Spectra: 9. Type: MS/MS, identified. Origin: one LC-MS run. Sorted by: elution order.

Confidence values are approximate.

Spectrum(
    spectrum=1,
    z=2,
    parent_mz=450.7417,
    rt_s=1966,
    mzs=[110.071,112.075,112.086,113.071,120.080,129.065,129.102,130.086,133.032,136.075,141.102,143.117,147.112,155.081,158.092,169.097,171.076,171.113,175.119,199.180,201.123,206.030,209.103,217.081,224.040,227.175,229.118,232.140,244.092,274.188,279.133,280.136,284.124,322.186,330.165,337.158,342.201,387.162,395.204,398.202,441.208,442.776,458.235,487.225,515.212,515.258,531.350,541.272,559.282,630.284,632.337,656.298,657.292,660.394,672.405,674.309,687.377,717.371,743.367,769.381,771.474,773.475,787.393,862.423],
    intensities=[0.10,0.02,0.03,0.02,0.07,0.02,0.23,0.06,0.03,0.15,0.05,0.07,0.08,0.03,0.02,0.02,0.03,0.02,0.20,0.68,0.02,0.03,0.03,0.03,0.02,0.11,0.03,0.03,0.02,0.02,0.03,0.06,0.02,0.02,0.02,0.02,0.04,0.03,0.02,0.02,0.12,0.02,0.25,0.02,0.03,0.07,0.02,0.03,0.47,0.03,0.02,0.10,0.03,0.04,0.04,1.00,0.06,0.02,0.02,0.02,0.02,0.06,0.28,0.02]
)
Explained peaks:
112.086: immonium R-NH3
155.081: internal PG
158.092: y(1)-NH3
175.119: y(1)
199.180: a(2)
201.123: internal ID-CO
217.081: internal DT
227.175: b(2)
229.118: internal ID
284.124: internal PGE
330.165: internal IDT
342.201: b(3)
441.208: y(4)-NH3
458.235: y(4)
541.272: y(5)-H2O
559.282: y(5)
656.298: y(6)-H2O
674.309: y(6)
769.381: y(7)-H2O
787.393: y(7)
Sequence: IIDTPGER (confident)
Molecular formula: C38H65N11O14; Theoretical neutral mass: 899.4712 Da; Explained intensity: 66%; Measured neutral mass: 899.469 Da

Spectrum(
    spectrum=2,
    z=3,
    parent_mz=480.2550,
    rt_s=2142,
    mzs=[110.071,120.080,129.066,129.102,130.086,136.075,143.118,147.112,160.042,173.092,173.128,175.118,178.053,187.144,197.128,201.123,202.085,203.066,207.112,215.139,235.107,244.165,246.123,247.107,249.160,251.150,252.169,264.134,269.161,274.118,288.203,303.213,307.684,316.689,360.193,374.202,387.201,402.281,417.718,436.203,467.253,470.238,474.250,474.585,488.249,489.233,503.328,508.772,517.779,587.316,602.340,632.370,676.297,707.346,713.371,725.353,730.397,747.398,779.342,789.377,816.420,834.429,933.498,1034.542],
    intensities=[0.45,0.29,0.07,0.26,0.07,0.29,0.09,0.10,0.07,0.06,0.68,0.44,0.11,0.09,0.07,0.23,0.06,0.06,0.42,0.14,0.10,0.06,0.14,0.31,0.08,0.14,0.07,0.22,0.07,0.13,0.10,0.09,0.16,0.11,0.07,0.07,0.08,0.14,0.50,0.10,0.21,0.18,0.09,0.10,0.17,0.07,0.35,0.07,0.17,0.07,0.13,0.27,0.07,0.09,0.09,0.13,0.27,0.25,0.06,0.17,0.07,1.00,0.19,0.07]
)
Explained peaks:
136.075: immonium Y
173.128: internal TV-CO
175.118: y(1)
187.144: internal LT-CO
197.128: internal LT-H2O
201.123: internal TV
203.066: internal SD
215.139: internal LT
252.169: y(4)++
264.134: a(2)
274.118: b(2)-H2O
303.213: y(2)
307.684: y(5)-H2O++
316.689: y(5)++
374.202: y(6)++
387.201: b(3)-H2O
402.281: y(3)
417.718: y(7)++
467.253: y(8)++
474.250: precursor-H2O+++
474.585: precursor-H2O+++ iso1
488.249: b(4)-H2O
489.233: b(4)-NH3
503.328: y(4)
508.772: y(9)-H2O++
517.779: y(9)++
587.316: b(5)-H2O
632.370: y(5)
747.398: y(6)
789.377: b(7)-H2O
816.420: y(7)-H2O
834.429: y(7)
933.498: y(8)
1034.542: y(9)
Sequence: QYLTVSDETVKR (confident)
Molecular formula: C62H103N17O22; Theoretical neutral mass: 1437.7464 Da; Explained intensity: 62%; Measured neutral mass: 1437.743 Da

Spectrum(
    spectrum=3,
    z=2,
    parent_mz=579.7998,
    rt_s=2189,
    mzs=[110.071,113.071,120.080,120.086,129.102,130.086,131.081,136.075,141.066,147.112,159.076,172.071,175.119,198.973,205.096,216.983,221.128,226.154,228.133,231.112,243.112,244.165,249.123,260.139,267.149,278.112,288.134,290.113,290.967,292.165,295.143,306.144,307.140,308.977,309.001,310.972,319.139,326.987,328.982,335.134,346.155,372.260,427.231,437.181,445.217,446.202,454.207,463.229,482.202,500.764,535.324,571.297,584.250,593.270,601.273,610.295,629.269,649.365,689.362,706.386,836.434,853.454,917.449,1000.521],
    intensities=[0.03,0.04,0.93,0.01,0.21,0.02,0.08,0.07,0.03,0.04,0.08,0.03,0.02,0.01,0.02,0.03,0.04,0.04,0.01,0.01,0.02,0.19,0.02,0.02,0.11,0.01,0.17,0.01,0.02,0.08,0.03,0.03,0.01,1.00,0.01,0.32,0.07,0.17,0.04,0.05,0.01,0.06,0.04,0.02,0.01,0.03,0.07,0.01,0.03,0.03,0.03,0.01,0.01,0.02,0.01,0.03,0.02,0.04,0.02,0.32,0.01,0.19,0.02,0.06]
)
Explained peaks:
120.080: immonium F
129.102: y(1)-H2O
130.086: y(1)-NH3
131.081: a(2)
136.075: immonium Y
141.066: b(2)-H2O
147.112: y(1)
159.076: b(2)
172.071: internal GN
205.096: internal FG
221.128: internal TF-CO
226.154: y(2)-H2O
231.112: internal TF-H2O
244.165: y(2)
249.123: internal TF
267.149: internal FF-CO
278.112: internal NY
288.134: b(3)-H2O
292.165: internal YK
295.143: internal FF
306.144: b(3)
319.139: internal FGN
335.134: internal GNY
372.260: y(3)
427.231: y(7)++
463.229: internal GNYK
482.202: internal FGNY
500.764: y(8)++
535.324: y(4)
649.365: y(5)
689.362: y(6)-NH3
706.386: y(6)
836.434: y(7)-NH3
853.454: y(7)
1000.521: y(8)
Sequence: GTFFGNYKPK (confident)
Molecular formula: C56H79N13O14; Theoretical neutral mass: 1157.5869 Da; Explained intensity: 61%; Measured neutral mass: 1157.585 Da

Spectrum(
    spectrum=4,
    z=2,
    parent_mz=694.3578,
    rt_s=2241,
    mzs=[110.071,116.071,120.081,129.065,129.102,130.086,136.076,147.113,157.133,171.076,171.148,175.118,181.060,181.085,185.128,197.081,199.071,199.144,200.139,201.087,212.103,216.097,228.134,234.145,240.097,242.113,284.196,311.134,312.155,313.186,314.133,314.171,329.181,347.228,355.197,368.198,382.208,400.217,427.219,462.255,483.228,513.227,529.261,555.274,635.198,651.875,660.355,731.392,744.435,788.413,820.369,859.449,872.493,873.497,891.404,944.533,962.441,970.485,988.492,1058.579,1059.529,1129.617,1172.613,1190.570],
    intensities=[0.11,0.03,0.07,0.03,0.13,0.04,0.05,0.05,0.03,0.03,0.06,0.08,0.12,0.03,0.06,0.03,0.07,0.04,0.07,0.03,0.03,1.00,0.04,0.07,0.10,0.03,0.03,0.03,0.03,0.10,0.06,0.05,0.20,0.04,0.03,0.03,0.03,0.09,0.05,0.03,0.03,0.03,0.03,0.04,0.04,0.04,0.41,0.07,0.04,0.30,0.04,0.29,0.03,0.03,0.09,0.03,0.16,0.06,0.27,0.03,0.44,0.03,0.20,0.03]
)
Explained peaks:
129.065: internal AG
129.102: y(1)-H2O
130.086: y(1)-NH3
147.113: y(1)
157.133: internal IA-CO
185.128: internal IA
199.071: b(2)-NH3
201.087: internal AE
216.097: b(2)
234.145: y(2)
312.155: b(3)-NH3
313.186: internal QIA
314.133: internal PTD
314.171: internal IAE
329.181: b(3)
347.228: y(3)
382.208: b(4)-H2O
400.217: b(4)
427.219: internal PTDI
462.255: y(4)
529.261: b(5)
660.355: y(6)
731.392: y(7)
788.413: y(8)
859.449: y(9)
970.485: y(10)-H2O
988.492: y(10)
1059.529: y(11)
1172.613: y(12)
Sequence: SQIAEAGAPTDISK (confident)
Molecular formula: C58H98N16O23; Theoretical neutral mass: 1386.6991 Da; Explained intensity: 71%; Measured neutral mass: 1386.701 Da

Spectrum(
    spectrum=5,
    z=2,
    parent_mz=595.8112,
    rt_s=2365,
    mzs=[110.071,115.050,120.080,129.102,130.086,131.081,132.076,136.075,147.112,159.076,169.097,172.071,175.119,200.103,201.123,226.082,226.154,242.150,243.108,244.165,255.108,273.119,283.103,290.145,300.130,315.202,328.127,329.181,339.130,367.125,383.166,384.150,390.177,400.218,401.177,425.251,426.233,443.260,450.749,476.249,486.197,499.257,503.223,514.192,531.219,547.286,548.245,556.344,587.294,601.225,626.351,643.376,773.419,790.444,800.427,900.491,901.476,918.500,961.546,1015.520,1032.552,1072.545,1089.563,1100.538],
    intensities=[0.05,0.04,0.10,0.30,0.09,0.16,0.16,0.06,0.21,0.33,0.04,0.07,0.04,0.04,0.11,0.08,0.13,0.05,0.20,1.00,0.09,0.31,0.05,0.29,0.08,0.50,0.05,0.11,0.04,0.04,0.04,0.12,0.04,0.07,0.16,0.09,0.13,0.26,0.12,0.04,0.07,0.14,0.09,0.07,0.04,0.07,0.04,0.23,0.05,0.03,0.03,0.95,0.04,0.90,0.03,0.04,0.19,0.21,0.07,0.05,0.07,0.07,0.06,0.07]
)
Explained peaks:
120.080: immonium F
129.102: y(1)-H2O
130.086: y(1)-NH3
131.081: a(2)
147.112: y(1)
159.076: b(2)
169.097: internal AP
172.071: internal GN
200.103: internal QA
201.123: internal SI
226.154: y(2)-H2O
242.150: internal IQ
243.108: internal NQ
244.165: y(2)
255.108: b(3)-H2O
273.119: b(3)
300.130: internal GNQ
315.202: y(3)
329.181: internal SIQ
383.166: b(4)-H2O
384.150: b(4)-NH3
390.177: internal NQF
400.218: internal SIQA
401.177: b(4)
425.251: y(4)-H2O
426.233: y(4)-NH3
443.260: y(4)
450.749: y(8)-H2O++
476.249: internal QFSI
531.219: b(5)-NH3
548.245: b(5)
556.344: y(5)
587.294: precursor-NH3++
626.351: y(6)-NH3
643.376: y(6)
773.419: y(7)-NH3
790.444: y(7)
900.491: y(8)-H2O
901.476: y(8)-NH3
918.500: y(8)
1015.520: y(9)-NH3
1032.552: y(9)
1072.545: y(10)-NH3
1089.563: y(10)
Sequence: TGNQFSIQAPK (confident)
Molecular formula: C52H83N15O17; Theoretical neutral mass: 1189.6091 Da; Explained intensity: 84%; Measured neutral mass: 1189.608 Da

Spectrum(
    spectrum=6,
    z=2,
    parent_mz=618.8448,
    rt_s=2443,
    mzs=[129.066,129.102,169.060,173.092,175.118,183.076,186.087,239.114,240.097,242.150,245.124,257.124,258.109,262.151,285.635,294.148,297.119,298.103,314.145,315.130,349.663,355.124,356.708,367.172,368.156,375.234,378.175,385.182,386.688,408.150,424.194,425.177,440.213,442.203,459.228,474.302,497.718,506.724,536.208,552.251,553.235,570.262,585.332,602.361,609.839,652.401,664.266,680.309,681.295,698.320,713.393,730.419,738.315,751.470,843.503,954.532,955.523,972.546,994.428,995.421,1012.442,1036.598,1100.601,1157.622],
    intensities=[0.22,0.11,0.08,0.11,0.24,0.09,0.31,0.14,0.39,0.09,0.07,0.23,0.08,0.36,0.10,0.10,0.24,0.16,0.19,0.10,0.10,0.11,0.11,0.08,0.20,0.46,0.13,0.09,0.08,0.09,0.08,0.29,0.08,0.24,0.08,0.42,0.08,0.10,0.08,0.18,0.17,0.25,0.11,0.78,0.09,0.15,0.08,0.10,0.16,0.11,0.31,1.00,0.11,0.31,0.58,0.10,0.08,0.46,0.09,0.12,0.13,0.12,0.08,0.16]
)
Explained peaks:
129.102: y(1)-H2O
173.092: a(2)
183.076: b(2)-H2O
298.103: b(3)-H2O
355.124: b(4)-H2O
609.839: precursor-H2O++
652.401: y(5)
751.470: y(6)
1036.598: y(9)
Sequence: EADGIVTYLKK (fairly confident)
Molecular formula: C56H93N13O18; Theoretical neutral mass: 1235.6762 Da; Explained intensity: 10%; Measured neutral mass: 1235.675 Da

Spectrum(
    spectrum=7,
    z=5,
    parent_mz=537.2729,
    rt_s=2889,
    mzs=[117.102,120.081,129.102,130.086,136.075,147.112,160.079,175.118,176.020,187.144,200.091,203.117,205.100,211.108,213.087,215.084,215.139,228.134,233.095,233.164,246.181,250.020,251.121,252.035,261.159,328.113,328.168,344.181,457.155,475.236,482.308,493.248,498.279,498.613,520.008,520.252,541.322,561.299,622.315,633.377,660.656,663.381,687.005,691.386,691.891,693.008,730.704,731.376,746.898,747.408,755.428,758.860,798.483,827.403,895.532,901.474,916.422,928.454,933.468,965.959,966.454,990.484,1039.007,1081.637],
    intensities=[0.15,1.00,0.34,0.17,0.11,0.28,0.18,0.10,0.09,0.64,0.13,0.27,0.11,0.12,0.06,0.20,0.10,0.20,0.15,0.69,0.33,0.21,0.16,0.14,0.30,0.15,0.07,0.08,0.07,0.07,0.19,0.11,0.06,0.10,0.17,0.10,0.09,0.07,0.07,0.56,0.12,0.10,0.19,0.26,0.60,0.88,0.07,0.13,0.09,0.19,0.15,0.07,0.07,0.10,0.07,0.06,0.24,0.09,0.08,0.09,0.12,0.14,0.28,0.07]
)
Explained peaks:
120.081: immonium F
129.102: y(1)-H2O
130.086: y(1)-NH3
147.112: y(1)
233.164: a(2)
246.181: y(2)
261.159: b(2)
328.113: internal PDD
457.155: internal PDDE
475.236: b(4)-H2O
493.248: b(4)
561.299: y(4)
622.315: y(14)+++
660.656: y(15)+++
693.008: y(16)+++
730.704: y(17)+++
827.403: y(6)
928.454: y(7)
990.484: y(15)++
1039.007: y(16)++
Sequence: LFMTLPDDEKKLWHTHEWEVK (confident)
Molecular formula: C125H184N30O34S; Theoretical neutral mass: 2681.3312 Da; Explained intensity: 43%; Measured neutral mass: 2681.328 Da

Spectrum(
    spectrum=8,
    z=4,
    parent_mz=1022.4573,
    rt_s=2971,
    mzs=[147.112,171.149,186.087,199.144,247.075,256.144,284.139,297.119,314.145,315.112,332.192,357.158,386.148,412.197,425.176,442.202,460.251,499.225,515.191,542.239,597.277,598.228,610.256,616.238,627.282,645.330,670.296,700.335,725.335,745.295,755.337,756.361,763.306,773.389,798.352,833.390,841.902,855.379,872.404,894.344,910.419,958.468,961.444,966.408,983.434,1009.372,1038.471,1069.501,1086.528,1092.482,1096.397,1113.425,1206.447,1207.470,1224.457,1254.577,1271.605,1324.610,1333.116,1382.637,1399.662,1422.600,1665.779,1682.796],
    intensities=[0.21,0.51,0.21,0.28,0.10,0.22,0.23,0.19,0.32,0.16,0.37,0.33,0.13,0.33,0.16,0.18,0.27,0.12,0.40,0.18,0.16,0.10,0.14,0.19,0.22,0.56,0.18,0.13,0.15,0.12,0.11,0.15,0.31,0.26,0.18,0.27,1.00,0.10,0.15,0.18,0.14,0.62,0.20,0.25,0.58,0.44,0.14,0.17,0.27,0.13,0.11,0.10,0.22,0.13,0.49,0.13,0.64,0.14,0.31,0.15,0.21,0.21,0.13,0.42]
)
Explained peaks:
147.112: y(1)
171.149: a(2)
186.087: internal QG
199.144: b(2)
247.075: internal MD
256.144: internal PW-CO
284.139: internal PW
314.145: internal QGQ
315.112: internal PGC[Carbamidomethyl]
332.192: y(3)
357.158: internal QPM
386.148: internal PGC[Carbamidomethyl]A
412.197: internal QPW
442.202: internal QGQQ
460.251: y(4)
515.191: internal PGC[Carbamidomethyl]AE
542.239: internal PMQGQ
597.277: internal PWQGQ
616.238: internal PGC[Carbamidomethyl]AET
645.330: y(6)
670.296: internal PMQGQQ
700.335: y(13)++
725.335: internal PWQGQQ
756.361: y(7)-NH3
773.389: y(7)
833.390: y(15)-NH3++
841.902: y(15)++
958.468: y(9)
961.444: b(9)
1069.501: y(10)-NH3
1086.528: y(10)
1092.482: b(10)
1254.577: y(12)-NH3
1271.605: y(12)
1324.610: y(24)-NH3++
1333.116: y(24)++
1382.637: y(13)-NH3
1399.662: y(13)
1422.600: b(13)
1665.779: y(15)-NH3
1682.796: y(15)
Sequence: VVPGC[Carbamidomethyl]AETFMDSQPMQGQQQGQPWQGQQGQQGQQGQK (fairly confident)
Molecular formula: C169H260N54O59S3; Theoretical neutral mass: 4085.8167 Da; Explained intensity: 71%; Measured neutral mass: 4085.800 Da

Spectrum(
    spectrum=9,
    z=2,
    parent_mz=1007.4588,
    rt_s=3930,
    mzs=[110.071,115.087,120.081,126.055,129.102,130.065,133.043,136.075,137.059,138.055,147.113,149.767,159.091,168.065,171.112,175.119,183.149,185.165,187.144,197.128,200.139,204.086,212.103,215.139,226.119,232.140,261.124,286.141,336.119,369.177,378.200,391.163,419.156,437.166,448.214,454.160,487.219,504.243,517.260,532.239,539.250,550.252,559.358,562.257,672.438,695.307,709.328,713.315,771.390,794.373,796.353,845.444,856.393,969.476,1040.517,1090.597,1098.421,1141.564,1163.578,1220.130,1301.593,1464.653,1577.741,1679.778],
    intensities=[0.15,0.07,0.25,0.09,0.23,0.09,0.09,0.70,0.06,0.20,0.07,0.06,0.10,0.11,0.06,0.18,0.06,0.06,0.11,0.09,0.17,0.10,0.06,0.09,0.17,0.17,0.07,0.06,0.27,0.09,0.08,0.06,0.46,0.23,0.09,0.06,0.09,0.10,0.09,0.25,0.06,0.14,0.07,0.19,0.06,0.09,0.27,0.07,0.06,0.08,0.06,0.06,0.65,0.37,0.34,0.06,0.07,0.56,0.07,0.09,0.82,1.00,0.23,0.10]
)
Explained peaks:
120.081: immonium F
133.043: immonium C(cam)
136.075: immonium Y
175.119: y(1)
187.144: internal TL-CO
197.128: internal TL-H2O
215.139: internal TL
232.140: y(2)
336.119: b(3)
378.200: internal YTL
419.156: b(4)-H2O
437.166: b(4)
448.214: y(4)
532.239: b(5)-H2O
550.252: b(5)
562.257: y(5)
695.307: b(6)-H2O
709.328: y(6)
713.315: b(6)
856.393: y(7)
969.476: y(8)
1040.517: y(9)
1141.564: y(10)
1301.593: y(11)
1464.653: y(12)
1577.741: y(13)
Sequence: DGYTLYC[Carbamidomethyl]TALFFNSEGR (fairly confident)
Molecular formula: C90H128N22O29S; Theoretical neutral mass: 2012.8938 Da; Explained intensity: 70%; Measured neutral mass: 2012.903 Da

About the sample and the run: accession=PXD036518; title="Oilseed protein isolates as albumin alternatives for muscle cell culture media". Experimental condition: organism: Brassica napus; material: rapeseed protein isolate; extract: alkaline extraction, acid precipitation, soluble at pH 7.2, ultrafiltration 3 kDa. Peptides were generated by digestion with trypsin. Acquisition: HCD on Orbitrap Exploris 480.